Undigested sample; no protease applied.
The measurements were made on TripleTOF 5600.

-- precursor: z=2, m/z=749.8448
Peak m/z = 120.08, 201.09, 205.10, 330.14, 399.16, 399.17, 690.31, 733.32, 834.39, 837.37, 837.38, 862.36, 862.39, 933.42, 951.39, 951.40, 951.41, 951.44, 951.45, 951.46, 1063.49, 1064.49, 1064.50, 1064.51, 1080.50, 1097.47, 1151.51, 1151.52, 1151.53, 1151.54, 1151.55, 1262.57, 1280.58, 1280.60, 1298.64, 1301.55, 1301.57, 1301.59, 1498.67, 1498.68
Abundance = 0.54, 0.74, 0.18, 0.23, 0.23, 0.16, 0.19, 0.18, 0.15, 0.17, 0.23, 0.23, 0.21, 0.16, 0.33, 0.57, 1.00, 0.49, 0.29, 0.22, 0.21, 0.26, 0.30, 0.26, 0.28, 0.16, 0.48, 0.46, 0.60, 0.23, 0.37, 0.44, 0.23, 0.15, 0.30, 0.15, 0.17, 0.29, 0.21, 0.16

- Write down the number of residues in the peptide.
  It contains 13 residues.

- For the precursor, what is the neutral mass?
  It comes to 1497.675 Da, via (m/z − 1.00728) × 2.

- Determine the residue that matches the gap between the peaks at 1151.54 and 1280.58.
  Spacing 129.04 -> glutamate (E), residue mass 129.04.

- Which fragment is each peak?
  y8+ 951.41 | b2+ 201.09 | y10+ 1151.53 | imm F 120.08 | b11-H2O+ 1262.57 | y9+ 1064.50 | b9+ 1080.50 | b9-NH3+ 13C 1064.49 | b11+ 1280.58 | b10+ 1151.54 | b9-NH3+ 1063.49 | y6+ 690.31 | y7+ 837.37 | y8-H2O+ 933.42 | prec+ 1498.68

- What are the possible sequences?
  1) EAFSINFRDAEEA (0.99)

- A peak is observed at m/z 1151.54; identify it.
  The ion observed at m/z 1151.54 is b10+. It represents the first 10 residues (EAFSINFRDA), charge 1+.

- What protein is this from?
  Alpha-1-antiproteinase (SERPINA1, P34955, Bos taurus), residues 163 to 175.

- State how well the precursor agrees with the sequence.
  From the calculated m/z, 749.8441, an error of +1.0 ppm follows.

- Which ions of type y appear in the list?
  y6, y7, y8, y9 and y10.